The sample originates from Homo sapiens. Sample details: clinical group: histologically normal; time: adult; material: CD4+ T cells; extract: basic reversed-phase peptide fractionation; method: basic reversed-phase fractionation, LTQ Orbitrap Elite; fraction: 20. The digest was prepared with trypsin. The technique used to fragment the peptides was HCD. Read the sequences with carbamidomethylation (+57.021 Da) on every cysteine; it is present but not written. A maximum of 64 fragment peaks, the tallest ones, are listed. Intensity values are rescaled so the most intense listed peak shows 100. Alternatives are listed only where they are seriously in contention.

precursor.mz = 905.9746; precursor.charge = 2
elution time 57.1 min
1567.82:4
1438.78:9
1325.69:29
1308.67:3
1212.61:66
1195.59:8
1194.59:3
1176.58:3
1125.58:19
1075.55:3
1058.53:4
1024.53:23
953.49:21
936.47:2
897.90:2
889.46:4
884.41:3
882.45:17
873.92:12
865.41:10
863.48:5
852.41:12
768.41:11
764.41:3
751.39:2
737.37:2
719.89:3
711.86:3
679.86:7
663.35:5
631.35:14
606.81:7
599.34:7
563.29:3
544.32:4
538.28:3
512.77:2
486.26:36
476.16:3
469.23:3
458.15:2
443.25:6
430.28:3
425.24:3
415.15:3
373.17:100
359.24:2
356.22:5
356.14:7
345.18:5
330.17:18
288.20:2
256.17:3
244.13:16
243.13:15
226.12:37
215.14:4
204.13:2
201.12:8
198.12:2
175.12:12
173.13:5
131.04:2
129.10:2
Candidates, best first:
* [+43.0058]-SLELISTAANHSNAAIR	0.99
Formula: C75H127N25O27; Error: +0.7 ppm; Matched intensity: 81%; Cleavages seen: 16 of 16; Taxon: Homo sapiens; Precursor neutral mass: 1809.935 Da; Order not fixed by the main ion series: none
Identified fragments: 131.04: b1, 173.13: internal-IS-28, 175.12: y1, 201.12: internal-IS, 215.14: internal-LE-28, 226.12: b2-18, 243.13: internal-LE, 244.13: b2, 256.17: internal-AAI, 288.20: y2, 345.18: a3, 356.22: internal-LEL, 359.24: y3, 373.17: b3, 430.28: y4, 443.25: internal-ELIS, 486.26: b4, 512.77: y10(2+), 544.32: y5, 563.29: y11(2+), 599.34: b5, 606.81: y12(2+), 631.35: y6, 663.35: y13(2+), 719.89: y14(2+), 751.39: y7-17, 768.41: y7, 882.45: y8, 936.47: y9-17, 953.49: y9, 1024.53: y10, 1125.58: y11, 1194.59: y12-18, 1195.59: y12-17, 1212.61: y12, 1308.67: y13-17, 1325.69: y13, 1438.78: y14, 1567.82: y15